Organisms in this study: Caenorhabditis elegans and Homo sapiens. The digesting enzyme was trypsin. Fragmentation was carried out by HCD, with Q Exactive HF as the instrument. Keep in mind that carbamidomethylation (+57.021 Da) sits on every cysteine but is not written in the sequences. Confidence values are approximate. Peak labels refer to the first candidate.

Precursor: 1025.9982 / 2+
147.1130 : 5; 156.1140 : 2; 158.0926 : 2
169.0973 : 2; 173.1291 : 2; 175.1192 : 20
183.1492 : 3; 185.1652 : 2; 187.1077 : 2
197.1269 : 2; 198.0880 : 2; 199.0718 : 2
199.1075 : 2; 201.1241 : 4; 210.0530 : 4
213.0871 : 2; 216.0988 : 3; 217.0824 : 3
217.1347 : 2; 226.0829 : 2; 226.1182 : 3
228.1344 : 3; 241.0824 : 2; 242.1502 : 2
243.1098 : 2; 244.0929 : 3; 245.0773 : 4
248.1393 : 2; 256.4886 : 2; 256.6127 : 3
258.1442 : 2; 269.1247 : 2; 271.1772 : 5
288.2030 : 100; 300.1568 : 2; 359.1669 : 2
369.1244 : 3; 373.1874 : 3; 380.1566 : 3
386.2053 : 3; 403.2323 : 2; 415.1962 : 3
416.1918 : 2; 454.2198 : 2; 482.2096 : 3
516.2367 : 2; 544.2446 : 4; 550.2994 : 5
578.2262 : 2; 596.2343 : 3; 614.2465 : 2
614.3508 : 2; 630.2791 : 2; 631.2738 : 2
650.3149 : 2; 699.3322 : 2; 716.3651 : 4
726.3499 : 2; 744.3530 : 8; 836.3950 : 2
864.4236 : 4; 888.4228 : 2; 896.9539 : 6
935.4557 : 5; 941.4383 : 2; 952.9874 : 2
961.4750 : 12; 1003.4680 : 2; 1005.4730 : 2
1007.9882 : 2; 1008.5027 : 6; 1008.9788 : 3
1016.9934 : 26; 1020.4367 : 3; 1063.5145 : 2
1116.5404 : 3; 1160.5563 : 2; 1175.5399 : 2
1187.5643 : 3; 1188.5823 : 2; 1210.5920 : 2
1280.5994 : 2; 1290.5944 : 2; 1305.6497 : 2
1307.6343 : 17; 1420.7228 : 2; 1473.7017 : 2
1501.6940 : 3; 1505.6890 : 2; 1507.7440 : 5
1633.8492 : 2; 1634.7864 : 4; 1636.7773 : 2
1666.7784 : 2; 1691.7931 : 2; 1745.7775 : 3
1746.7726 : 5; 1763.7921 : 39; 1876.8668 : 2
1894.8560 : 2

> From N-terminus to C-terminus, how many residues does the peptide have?
It has 17 residues.

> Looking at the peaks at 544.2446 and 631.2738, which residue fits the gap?
Spacing 87.0292 -> serine (S), residue mass 87.0320.

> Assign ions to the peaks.
288.2030 (y2) | 1763.7921 (b15) | 1016.9934 (prec-H2O++) | 175.1192 (y1) | 1307.6343 (y11) | 961.4750 (y16++) | 744.3530 (b6) | 896.9539 (y15++) | 935.4557 (y8) | 1746.7726 (b15-NH3) | 271.1772 (y2-NH3) | 1507.7440 (y13) | 550.2994 (y4) | 201.1241 (internal SL) | 864.4236 (y7) | 544.2446 (b4) | 1501.6940 (b13) | 1116.5404 (b9) | 1745.7775 (b15-H2O) | 386.2053 (y3-NH3) | 217.0824 (internal ES) | 415.1962 (b3) | 373.1874 (internal PFQ) | 1187.5643 (b10) | 614.2465 (b5-NH3) | 1290.5944 (y11-NH3) | 1473.7017 (a13) | 403.2323 (y3) | 1063.5145 (y9) | 888.4228 (y15-NH3++) | 1420.7228 (y12) | 1636.7773 (y14) | 173.1291 (internal SL-CO) | 241.0824 (b2-H2O) | 726.3499 (b6-H2O) | 158.0926 (y1-NH3) | 631.2738 (b5) | 199.0718 (internal ES-H2O) | 1876.8668 (b16) | 1210.5920 (y10)

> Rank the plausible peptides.
EERESLPFQAGQEFDLR
Reliability: high, 99%

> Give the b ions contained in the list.
b3, b4, b5, b6, b9, b10, b13, b15 and b16.

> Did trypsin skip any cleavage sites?
The chain stayed uncut after R3, which makes 1.